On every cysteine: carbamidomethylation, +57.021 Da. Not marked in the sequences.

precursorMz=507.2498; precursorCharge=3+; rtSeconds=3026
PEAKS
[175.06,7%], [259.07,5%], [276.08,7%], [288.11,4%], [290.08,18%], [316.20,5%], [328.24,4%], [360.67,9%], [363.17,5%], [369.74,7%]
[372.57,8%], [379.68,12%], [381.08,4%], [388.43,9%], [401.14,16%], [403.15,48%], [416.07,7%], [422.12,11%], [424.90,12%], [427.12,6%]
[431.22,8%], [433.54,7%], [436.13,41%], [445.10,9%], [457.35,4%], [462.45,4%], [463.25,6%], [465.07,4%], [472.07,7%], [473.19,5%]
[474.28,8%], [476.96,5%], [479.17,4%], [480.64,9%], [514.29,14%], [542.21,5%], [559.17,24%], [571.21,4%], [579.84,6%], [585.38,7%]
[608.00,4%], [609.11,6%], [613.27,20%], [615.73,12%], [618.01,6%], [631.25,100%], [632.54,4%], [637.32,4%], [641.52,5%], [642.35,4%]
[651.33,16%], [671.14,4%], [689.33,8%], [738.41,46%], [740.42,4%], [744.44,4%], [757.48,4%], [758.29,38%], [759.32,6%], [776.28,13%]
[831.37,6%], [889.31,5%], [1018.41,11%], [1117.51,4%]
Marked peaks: {"175.06": "y1 +R", "290.08": "y2 +D", "403.15": "y3 +L", "631.25": "y5 +EV", "316.20": "y5++", "744.44": "y6 +I", "372.57": "y6++", "831.37": "y7 +S", "480.64": "y8++ +Q[Deamidated]", "689.33": "b6", "776.28": "b7 +S", "388.43": "b7++", "889.31": "b8 +I", "1018.41": "b9 +E", "1117.51": "b10 +V", "559.17": "b10++", "615.73": "b11++ +L", "613.27": "y5-H2O", "542.21": "b5-H2O", "758.29": "b7-H2O", "379.68": "b7-H2O++", "436.13": "b8-H2O++", "445.10": "b8++ or a4", "759.32": "b7-H2O isotope"}
Assignment: VQNMSQ[Deamidated]SIEVLDR
Chance of being right: 55%
Not ruled out: VQN[Deamidated]MSQSIEVLDR (confidence 25%); VQ[Deamidated]NMSQSIEVLDR (confidence 15%)
The peaks do not settle the modification site.

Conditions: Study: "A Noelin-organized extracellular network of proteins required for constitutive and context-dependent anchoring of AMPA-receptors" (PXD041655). The study's record names Mus musculus and Rattus norvegicus. Protease for the digest: trypsin. The fragmentation method was CID. Expect fragment mass errors of up to 0.5 m/z.